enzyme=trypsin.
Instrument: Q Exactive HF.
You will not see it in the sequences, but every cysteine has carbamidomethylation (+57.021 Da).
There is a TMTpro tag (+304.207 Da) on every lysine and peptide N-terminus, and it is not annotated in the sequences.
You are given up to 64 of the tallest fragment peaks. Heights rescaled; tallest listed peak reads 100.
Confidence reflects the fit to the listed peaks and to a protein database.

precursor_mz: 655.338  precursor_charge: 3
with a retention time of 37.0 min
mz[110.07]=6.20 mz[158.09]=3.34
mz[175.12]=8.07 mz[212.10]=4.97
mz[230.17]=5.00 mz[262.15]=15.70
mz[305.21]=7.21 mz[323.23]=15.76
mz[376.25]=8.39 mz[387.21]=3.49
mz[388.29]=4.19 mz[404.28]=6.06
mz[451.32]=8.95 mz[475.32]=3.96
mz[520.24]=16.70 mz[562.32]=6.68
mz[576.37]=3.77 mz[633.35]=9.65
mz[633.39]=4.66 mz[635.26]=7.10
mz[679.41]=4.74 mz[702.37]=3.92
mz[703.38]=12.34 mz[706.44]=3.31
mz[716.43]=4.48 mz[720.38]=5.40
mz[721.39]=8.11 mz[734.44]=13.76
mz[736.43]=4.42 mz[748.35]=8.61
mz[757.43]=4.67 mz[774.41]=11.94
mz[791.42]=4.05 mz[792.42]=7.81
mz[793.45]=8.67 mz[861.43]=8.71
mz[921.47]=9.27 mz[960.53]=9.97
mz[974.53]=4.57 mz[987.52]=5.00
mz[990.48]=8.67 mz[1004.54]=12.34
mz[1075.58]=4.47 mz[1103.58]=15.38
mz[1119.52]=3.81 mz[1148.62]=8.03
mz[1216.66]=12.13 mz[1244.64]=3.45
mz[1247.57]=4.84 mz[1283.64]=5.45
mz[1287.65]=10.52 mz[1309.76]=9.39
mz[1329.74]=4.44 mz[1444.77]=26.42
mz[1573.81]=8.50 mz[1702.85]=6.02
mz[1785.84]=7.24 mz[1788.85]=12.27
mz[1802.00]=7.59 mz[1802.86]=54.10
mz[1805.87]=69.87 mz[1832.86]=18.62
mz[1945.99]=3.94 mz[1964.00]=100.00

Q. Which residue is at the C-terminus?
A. Arginine (R).

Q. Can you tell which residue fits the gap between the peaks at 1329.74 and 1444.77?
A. A difference of 115.03 is observed; it matches aspartate (D), residue mass 115.03.

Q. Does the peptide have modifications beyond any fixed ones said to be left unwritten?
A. No modification to report.

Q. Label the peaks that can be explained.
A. y1 +R = 175.12 | y2 +S = 262.15 | y4 +EE = 520.24 | y5 +D = 635.26 | y6 +L = 748.35 | y7 +L = 861.43 | y8 +E = 990.48 | y9 +E = 1119.52 | y11 +GA = 1247.57 | b6 = 974.53 | b7 +E = 1103.58 | b8 +L = 1216.66 | b9 +L = 1329.74 | b10 +D = 1444.77 | b11 +E = 1573.81 | b12 +E = 1702.85 | y1-NH3 = 158.09 | b4-NH3 = 757.43 | a7 = 1075.58 | parent = 1964.00 | intact tag = 305.21

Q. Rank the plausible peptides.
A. RQQGAEELLDEESR - very high
Probable co-eluting peptide: VATGTPEPNGGGGNK (3+), giving y1 = 451.32 | b2 = 475.32 | b3 = 576.37 | b4 = 633.39 | y4 = 679.41 | b5 = 734.44 | y5 = 736.43 | y6 = 793.45 | b7 = 960.53 | y8 = 1004.54